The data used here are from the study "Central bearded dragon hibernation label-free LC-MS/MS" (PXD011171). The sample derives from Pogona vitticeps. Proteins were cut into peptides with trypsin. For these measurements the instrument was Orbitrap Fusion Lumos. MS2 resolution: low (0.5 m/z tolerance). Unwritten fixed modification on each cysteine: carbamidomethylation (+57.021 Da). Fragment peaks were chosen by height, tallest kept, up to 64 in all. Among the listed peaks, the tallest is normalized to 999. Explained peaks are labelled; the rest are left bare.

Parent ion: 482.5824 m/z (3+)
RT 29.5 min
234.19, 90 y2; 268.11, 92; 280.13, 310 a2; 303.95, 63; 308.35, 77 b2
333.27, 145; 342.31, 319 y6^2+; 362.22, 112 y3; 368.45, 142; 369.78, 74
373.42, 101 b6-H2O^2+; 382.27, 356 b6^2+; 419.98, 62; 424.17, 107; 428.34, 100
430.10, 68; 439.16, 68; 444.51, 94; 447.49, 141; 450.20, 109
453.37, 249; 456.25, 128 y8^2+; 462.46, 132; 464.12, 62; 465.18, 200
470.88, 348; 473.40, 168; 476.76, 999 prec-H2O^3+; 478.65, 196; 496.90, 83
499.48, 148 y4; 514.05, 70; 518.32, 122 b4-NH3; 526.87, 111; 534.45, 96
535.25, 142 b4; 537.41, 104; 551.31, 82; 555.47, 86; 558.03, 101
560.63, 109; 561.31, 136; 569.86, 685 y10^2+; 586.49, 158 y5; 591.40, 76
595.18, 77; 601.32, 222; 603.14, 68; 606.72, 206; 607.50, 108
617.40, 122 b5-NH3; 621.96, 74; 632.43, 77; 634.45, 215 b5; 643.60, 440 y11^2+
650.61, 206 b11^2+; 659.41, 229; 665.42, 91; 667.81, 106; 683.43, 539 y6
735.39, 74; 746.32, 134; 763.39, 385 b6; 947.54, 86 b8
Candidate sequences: {"CFARVEPSHKSK": 0.99}
Modifications: only the fixed ones
Monoisotopic mass: 1444.7245 Da
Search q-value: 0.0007
Protein: Calcium-transporting ATPase (ATP2A2, A0ABM5F2E0)
Position in protein: 674-685
Organism: Pogona vitticeps
Order not fixed by the main ion series: A3-R4